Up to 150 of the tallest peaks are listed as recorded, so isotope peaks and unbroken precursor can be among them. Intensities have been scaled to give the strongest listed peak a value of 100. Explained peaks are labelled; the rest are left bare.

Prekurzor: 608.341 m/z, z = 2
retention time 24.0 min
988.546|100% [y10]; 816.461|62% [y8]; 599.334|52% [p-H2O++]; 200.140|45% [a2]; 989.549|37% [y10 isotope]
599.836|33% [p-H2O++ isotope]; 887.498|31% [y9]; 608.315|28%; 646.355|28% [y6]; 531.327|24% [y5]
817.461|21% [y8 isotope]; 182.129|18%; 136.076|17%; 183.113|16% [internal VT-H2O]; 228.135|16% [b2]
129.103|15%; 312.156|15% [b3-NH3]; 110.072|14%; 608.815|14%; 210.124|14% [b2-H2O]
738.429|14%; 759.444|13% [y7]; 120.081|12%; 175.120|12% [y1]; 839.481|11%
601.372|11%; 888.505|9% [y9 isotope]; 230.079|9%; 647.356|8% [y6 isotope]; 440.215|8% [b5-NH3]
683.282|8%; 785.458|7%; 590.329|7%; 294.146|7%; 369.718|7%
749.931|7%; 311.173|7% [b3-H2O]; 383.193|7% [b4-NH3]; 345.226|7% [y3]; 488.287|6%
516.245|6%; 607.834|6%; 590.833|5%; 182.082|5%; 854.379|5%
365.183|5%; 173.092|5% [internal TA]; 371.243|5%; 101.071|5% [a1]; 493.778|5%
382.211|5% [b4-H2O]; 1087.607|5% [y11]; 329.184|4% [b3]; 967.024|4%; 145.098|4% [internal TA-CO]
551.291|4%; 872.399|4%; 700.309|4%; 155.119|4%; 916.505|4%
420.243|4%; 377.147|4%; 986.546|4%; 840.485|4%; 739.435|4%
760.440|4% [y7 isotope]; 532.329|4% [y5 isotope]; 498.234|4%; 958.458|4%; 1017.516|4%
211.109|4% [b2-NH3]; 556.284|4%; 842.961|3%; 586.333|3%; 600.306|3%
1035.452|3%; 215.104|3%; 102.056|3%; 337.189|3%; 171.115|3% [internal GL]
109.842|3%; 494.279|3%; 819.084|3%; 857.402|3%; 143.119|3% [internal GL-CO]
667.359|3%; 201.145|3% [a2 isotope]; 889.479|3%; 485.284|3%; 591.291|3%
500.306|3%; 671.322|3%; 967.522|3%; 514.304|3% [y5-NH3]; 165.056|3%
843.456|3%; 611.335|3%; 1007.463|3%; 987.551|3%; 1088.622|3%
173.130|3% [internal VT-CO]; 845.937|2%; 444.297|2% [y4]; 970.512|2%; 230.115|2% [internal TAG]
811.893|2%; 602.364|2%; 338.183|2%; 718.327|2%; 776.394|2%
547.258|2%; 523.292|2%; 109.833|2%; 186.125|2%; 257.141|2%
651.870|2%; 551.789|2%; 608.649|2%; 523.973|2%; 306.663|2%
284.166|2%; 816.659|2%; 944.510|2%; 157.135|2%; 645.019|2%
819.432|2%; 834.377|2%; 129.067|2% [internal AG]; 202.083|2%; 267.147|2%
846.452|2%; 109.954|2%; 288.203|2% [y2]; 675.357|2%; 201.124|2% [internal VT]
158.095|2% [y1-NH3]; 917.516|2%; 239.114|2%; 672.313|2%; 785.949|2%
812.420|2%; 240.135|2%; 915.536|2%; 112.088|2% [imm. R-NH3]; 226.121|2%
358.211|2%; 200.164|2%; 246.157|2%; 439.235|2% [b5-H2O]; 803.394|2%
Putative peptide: QVTAGLDSVGIR, probability 99%
Cleavages seen: 11 of 11
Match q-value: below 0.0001
From protein: Threonylcarbamoyl-AMP synthase (SAMN02745219_02050, A0A1M6HML0)

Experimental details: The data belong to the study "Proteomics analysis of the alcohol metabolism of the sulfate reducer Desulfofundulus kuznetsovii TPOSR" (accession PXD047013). Sample organism: Desulfofundulus sp. TPOSR. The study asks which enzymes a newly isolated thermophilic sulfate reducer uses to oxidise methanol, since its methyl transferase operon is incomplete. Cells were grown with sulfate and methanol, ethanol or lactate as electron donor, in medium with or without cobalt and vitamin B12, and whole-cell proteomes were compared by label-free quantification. The sample: strain: TPOSR (DSM 110707); genome: GCF_011393055.1; material: cells; treatment: lactate (20 mM) as electron donor; time: mid-exponential phase. Digestion enzyme: trypsin. The instrument in this experiment was Orbitrap Exploris 480; ions were fragmented by HCD.